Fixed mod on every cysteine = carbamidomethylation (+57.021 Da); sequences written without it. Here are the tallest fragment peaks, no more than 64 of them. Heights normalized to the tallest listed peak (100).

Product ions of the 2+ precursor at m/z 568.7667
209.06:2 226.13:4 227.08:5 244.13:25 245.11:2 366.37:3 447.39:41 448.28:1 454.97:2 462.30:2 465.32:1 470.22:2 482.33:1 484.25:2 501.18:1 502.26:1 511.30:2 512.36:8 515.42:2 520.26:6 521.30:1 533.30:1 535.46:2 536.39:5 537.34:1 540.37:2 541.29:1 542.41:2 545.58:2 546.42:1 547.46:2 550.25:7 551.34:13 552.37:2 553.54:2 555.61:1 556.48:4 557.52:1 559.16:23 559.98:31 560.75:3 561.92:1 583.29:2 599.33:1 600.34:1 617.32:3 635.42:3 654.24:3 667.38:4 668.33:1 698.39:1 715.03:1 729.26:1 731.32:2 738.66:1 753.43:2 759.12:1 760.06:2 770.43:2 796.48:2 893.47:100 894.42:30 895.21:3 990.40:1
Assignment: DQPEFPFEK
Match confidence: firm
Modified residues: none; Calculated mass: 1135.5186 Da; Precursor mass error: +0.2 ppm; Bond coverage: 4 of 8
What each peak is:
209.06 2 none
226.13 4 b2-H2O
227.08 5 b2-NH3
244.13 25 b2
245.11 2 none
366.37 3 none
447.39 41 y7 2+
448.28 1 none
454.97 2 none
462.30 2 none
465.32 1 none
470.22 2 b4
482.33 1 none
484.25 2 none
501.18 1 none
502.26 1 none
511.30 2 y8 2+
512.36 8 none
515.42 2 none
520.26 6 y4
521.30 1 y4 isotope
533.30 1 none
535.46 2 none
536.39 5 none
537.34 1 none
540.37 2 none
541.29 1 none
542.41 2 none
545.58 2 none
546.42 1 none
547.46 2 none
550.25 7 none
551.34 13 none
552.37 2 none
553.54 2 none
555.61 1 none
556.48 4 none
557.52 1 none
559.16 23 none
559.98 31 precursor-H2O 2+
560.75 3 none
561.92 1 none
583.29 2 none
599.33 1 none
600.34 1 none
617.32 3 b5
635.42 3 none
654.24 3 none
667.38 4 y5
668.33 1 y5 isotope
698.39 1 none
715.03 1 none
729.26 1 none
731.32 2 none
738.66 1 none
753.43 2 none
759.12 1 none
760.06 2 none
770.43 2 none
796.48 2 none
893.47 100 y7
894.42 30 y7 isotope
895.21 3 none
990.40 1 none

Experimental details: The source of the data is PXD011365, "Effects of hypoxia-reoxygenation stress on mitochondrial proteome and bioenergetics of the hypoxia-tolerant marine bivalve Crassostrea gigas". Sample species: Magallana gigas. Experimental condition: material: gill mitochondria; extract: phosphoprotein-enriched mitochondrial proteins. enzyme=trypsin. Fragmentation method: CID. Fragment m/z values are accurate only to about 0.5.